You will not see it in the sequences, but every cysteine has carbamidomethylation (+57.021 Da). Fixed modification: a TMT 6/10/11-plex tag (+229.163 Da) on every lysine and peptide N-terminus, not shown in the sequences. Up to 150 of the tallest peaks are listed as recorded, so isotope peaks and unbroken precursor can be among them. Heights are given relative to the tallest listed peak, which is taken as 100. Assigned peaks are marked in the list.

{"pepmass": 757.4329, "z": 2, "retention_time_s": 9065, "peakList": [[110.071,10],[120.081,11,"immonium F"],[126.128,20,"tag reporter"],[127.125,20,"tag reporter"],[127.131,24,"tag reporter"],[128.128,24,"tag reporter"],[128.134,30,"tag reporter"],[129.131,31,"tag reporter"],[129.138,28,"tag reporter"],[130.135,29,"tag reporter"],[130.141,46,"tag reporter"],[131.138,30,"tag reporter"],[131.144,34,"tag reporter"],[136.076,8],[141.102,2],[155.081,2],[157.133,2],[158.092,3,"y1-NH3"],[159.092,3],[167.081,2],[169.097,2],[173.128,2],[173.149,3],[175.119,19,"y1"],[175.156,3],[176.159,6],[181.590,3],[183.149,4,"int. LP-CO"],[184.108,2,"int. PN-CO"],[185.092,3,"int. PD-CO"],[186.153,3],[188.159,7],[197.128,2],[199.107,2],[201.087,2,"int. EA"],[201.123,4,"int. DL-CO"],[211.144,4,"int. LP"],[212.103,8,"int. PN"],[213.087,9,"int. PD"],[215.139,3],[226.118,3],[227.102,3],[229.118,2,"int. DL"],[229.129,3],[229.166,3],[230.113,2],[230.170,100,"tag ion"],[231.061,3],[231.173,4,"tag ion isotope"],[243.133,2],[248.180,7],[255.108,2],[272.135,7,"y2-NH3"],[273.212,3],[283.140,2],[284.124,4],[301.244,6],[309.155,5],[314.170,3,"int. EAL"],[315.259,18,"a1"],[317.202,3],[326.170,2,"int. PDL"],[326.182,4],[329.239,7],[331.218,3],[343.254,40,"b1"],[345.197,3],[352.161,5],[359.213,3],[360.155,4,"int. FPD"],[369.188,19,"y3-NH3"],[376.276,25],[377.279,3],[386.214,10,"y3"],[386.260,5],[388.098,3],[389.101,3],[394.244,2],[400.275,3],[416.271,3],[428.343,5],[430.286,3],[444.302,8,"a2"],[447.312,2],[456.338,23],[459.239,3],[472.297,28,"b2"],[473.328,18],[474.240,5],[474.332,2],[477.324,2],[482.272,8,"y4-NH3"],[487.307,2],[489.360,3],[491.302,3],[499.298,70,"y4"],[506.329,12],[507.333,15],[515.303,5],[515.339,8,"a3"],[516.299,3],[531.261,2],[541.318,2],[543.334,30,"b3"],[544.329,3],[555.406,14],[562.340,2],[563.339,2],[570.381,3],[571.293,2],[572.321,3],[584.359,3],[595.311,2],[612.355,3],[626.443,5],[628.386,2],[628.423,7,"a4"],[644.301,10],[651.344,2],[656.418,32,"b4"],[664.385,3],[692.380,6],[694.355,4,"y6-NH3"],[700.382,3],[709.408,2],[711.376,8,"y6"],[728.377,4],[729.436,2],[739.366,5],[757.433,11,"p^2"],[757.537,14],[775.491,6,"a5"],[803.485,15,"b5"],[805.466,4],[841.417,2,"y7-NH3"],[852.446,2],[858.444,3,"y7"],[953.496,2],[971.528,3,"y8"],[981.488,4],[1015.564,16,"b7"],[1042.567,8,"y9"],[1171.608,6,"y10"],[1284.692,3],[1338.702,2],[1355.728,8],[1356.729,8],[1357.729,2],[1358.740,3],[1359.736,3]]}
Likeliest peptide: LEALFPDLPNR, probability 0.99
Modified residues: only the fixed ones
Molecular formula: C67[13C]4H113N16[15N]O19
Calculated monoisotopic mass: 1512.8503 Da
Precursor mass error: +0.6 ppm
Matched intensity: 66%
From protein: Exopolyphosphatase PRUNE1 (PRUNE, A0A0B8RZ88)
Taxon: Sus scrofa
Neutral mass: 1512.851 Da
Order not fixed by the main ion series: P6-D7, P9-N10

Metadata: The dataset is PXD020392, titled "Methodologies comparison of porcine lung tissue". organism=Sus scrofa domesticus. Recorded for this sample: material: lung tissue; tmt mix: control and hydrogen sulfide inhalation lung samples; fraction: fraction 4. Proteolysis: trypsin. Data were collected with HCD fragmentation on Orbitrap Fusion Lumos.